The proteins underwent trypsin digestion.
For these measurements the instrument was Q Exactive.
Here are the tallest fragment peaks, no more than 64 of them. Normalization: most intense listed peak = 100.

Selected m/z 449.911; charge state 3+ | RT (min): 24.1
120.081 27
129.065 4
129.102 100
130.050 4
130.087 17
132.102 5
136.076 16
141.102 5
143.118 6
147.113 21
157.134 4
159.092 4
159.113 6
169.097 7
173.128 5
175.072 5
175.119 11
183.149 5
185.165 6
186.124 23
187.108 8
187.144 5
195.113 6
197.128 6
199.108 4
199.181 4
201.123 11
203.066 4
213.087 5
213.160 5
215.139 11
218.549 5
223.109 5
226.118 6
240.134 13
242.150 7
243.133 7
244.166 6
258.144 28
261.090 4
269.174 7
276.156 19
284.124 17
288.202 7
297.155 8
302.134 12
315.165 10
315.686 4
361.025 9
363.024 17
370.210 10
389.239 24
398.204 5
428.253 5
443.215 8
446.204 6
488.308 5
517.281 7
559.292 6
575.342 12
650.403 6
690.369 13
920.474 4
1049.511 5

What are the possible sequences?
{"IGKEMVDSVIEK": 0.99}

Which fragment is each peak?
129.102 -> y1-H2O, 258.144 -> y2-H2O, 389.239 -> y3, 147.113 -> y1, 276.156 -> y2, 284.124 -> internal VDS-H2O, 130.087 -> y1-NH3, 690.369 -> y6, 302.134 -> internal VDS, 575.342 -> y5, 315.165 -> internal GKE, 297.155 -> internal GKE-H2O, 143.118 -> a2, 559.292 -> b5, 446.204 -> internal GKEM, 141.102 -> b3-H2O 2+, 428.253 -> b4, 488.308 -> y4, 1049.511 -> y9, 920.474 -> y8

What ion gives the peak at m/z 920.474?
The m/z 920.474 peak is y8, meaning the last 8 residues (MVDSVIEK), charge 1+.

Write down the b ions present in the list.
b4 and b5.